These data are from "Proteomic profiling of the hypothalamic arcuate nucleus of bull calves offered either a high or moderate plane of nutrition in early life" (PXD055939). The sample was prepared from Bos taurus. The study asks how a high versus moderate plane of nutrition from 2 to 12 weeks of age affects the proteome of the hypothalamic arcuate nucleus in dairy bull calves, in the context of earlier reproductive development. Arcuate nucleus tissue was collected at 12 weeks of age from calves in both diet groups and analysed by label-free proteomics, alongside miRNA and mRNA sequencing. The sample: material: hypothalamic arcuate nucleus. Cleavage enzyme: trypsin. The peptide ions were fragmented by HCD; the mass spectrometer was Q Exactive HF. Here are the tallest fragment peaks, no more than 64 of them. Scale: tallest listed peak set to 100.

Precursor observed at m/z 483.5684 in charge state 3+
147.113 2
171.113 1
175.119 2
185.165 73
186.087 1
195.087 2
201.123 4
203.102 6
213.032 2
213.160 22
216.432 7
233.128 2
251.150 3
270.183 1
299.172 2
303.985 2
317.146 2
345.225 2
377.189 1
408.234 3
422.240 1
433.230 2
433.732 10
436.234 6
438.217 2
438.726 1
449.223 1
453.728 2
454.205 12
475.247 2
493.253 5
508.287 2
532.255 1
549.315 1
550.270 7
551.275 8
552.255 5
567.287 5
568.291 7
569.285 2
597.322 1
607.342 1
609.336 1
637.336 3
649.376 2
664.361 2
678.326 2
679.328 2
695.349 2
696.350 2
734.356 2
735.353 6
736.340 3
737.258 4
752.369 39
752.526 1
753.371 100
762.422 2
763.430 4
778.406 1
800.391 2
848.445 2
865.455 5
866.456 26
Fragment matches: 147.113 -> y1 +K, 422.240 -> y3 +FQ, 637.336 -> y5 +SQ, 800.391 -> y6 +Y, 449.223 -> y7^2+ +P, 438.217 -> b4, 552.255 -> b5 +N
Putative peptide: HSVNNPYSQFQK (90%)
PTMs: none
Molecular formula: C64H93N19O20
Calculated mass: 1447.6844 Da
Precursor error: -0.7 ppm
Share of listed intensity explained: 4%
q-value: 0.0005
Measured neutral mass: 1447.683 Da